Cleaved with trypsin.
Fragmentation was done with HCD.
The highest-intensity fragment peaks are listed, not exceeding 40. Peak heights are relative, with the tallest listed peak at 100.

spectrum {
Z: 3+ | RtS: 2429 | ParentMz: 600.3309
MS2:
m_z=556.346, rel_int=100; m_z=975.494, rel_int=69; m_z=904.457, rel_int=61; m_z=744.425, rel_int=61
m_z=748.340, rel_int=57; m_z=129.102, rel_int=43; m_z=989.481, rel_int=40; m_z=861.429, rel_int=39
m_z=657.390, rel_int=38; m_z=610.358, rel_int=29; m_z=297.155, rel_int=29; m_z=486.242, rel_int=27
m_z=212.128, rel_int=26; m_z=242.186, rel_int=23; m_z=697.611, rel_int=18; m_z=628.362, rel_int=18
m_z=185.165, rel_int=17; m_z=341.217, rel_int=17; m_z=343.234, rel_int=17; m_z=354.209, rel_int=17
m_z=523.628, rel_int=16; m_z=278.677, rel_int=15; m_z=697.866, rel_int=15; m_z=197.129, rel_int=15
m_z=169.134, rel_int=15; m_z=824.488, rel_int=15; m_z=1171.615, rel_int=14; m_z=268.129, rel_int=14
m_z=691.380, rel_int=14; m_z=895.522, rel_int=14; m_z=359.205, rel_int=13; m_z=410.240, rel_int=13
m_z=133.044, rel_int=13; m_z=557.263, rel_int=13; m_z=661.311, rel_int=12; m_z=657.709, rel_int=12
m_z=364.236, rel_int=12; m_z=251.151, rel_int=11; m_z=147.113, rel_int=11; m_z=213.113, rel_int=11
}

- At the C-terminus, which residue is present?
  K, that is, lysine.

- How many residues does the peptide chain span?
  17 amino acid residues.

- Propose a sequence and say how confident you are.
  LKTPSTPVAC[Carbamidomethyl]STPAQLK
Match probability: 0.99

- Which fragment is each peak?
  129.102 = y1-H2O; 133.044 = immonium C(cam); 147.113 = y1; 169.134 = int(PV-CO); 197.129 = int(PV); 242.186 = b2; 278.677 = y5++; 297.155 = int(PAQ); 343.234 = b3; 354.209 = b7-H2O++; 410.240 = int(PAQL); 556.346 = y5; 610.358 = b6-H2O; 628.362 = b6; 657.390 = y6; 744.425 = y7; 824.488 = b8; 895.522 = b9; 904.457 = y8; 975.494 = y9; 1171.615 = y11